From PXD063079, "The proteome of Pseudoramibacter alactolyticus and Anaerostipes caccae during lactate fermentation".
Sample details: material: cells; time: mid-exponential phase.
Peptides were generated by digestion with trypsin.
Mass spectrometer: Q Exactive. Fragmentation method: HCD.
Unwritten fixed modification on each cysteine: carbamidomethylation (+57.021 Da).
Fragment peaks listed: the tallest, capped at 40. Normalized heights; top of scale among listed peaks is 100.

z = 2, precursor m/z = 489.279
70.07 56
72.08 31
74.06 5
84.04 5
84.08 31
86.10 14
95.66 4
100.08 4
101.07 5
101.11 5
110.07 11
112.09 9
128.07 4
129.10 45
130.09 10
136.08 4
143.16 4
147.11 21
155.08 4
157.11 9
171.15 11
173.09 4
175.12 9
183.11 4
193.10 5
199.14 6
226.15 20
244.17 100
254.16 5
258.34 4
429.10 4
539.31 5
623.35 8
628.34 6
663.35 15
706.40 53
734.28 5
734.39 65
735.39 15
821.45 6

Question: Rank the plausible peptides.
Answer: RPTPPGGAPK (confident)

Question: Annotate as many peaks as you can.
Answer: 70.07 -> imm P, 74.06 -> imm T, 84.08 -> imm K-NH3, 101.11 -> imm K, 112.09 -> imm R-NH3, 129.10 -> y1-H2O, 130.09 -> y1-NH3, 147.11 -> y1, 155.08 -> internal PG, 226.15 -> y2-H2O, 244.17 -> y2, 254.16 -> b2, 623.35 -> y7, 663.35 -> b7, 706.40 -> a8, 734.39 -> b8, 821.45 -> y9

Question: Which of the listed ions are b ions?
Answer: b2, b7 and b8.

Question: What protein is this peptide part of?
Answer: Small ribosomal subunit protein uS4 (rpsD, E6MHJ8, Pseudoramibacter alactolyticus), residues 37 to 46.

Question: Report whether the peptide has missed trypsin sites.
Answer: Count: 0.